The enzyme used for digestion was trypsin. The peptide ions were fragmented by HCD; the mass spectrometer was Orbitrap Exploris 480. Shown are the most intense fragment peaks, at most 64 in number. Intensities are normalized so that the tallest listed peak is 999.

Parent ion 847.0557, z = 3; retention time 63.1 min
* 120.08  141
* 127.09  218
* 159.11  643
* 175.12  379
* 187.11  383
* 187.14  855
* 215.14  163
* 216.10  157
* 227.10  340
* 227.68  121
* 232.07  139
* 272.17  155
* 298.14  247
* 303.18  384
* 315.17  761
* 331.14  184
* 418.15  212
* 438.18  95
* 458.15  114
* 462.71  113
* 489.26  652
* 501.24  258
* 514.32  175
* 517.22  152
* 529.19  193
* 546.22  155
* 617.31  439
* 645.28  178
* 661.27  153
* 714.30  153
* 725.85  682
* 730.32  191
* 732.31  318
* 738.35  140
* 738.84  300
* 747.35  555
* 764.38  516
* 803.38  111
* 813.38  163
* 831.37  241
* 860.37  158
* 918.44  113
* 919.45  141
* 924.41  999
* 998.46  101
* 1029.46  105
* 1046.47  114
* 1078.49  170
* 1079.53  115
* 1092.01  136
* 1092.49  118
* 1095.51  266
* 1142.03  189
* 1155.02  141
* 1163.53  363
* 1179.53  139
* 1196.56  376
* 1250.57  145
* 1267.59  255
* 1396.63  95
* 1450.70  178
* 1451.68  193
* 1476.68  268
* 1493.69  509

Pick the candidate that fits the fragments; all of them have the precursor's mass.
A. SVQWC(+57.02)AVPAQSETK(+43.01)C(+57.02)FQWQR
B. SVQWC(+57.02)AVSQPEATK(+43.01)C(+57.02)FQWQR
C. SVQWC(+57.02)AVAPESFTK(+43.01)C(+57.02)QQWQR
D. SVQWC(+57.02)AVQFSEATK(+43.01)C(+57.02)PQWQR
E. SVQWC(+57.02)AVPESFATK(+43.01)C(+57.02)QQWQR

Answer B: SVQWC(+57.02)AVSQPEATK(+43.01)C(+57.02)FQWQR. Totals of matched b and y ions: 15 for A, 20 for B, 10 for C, 10 for D and 10 for E.

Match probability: 90%
Annotated peaks: y6+ = 924.41, b3+ = 315.17, y3+ = 489.26, a2+ = 159.11, y11++ = 747.35, y5+ = 764.38, y11+ = 1493.69, y4+ = 617.31, y2+ = 303.18, b2+ = 187.11, y1+ = 175.12, y8+ = 1196.56, int. PE = 227.10, b6+ = 732.31, y11-NH3++ = 738.84, y11-NH3+ = 1476.68, y7+ = 1095.51, b4+ = 501.24, y9+ = 1267.59, b3-NH3+ = 298.14, b7+ = 831.37, int. WC(+57.02)A = 418.15, int. C(+57.02)AV = 331.14, y7-NH3+ = 1078.49, b7-H2O+ = 813.38, int. SQ = 216.10, b5+ = 661.27, b6-H2O+ = 714.30, int. WC(+57.02)AV = 517.22, y9-NH3+ = 1250.57, imm. F = 120.08, y11-H2O++ = 738.35, y8-NH3+ = 1179.53, int. C(+57.02)A = 232.07, b9+ = 1046.47, y6++ = 462.71, a7+ = 803.38, y10+ = 1396.63